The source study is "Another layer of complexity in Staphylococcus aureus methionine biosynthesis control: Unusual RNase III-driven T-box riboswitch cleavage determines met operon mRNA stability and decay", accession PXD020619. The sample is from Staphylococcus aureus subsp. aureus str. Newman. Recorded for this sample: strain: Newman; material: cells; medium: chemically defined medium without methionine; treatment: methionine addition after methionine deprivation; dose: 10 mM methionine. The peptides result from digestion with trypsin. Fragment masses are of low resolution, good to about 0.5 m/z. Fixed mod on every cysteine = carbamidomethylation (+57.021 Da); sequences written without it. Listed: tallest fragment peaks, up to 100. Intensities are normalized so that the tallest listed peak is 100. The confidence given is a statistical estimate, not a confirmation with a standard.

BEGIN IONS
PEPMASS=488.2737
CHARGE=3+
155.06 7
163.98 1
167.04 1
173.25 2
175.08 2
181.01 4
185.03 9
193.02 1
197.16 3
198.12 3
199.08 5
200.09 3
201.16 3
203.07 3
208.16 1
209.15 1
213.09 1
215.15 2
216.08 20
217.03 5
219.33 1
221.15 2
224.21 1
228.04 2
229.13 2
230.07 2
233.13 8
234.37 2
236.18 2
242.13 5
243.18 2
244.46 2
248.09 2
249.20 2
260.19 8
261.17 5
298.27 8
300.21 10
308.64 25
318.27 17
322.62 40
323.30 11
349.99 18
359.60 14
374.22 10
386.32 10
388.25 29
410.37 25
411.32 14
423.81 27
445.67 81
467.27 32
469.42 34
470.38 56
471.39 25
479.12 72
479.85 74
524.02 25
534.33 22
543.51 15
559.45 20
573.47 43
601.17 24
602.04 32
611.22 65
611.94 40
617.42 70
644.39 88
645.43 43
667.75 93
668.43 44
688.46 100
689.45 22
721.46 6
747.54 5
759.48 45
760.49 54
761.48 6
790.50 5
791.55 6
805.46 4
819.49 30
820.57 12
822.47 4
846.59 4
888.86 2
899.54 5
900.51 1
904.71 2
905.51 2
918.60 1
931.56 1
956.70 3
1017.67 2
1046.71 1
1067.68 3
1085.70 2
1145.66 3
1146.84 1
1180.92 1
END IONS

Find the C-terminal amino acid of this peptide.
It is lysine (K).

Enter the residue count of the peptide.
A total of 13 residues.

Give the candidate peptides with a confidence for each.
* GAIK[Label:13C(6)15N(2)]EHMASLVYK[Label:13C(6)15N(2)] [0.99]

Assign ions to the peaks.
155.06 y1
318.27 y2
617.42 y5
688.46 y6
819.49 y7
410.37 y7^2
956.70 y8
479.12 y8^2
1085.70 y9
543.51 y9^2
611.22 y10^2
667.75 y11^2
445.67 y11^3
469.42 y12^3
242.13 b3
644.39 b6
322.62 b6^2
388.25 b7^2
846.59 b8
423.81 b8^2
467.27 b9^2
524.02 b10^2
1145.66 b11
573.47 b11^2
300.21 y2-H2O
534.33 y9-H2O^2
645.43 b6 13C
689.45 y6 13C
820.57 y7 13C
1146.84 b11 13C

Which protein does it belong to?
UDP-N-acetylglucosamine 1-carboxyvinyltransferase 1 (murA1, Q931H5), residues 257 to 269.

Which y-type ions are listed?
y1, y2, y5, y6, y7, y8, y9, y10, y11 and y12.

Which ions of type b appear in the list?
b3, b6, b7, b8, b9, b10 and b11.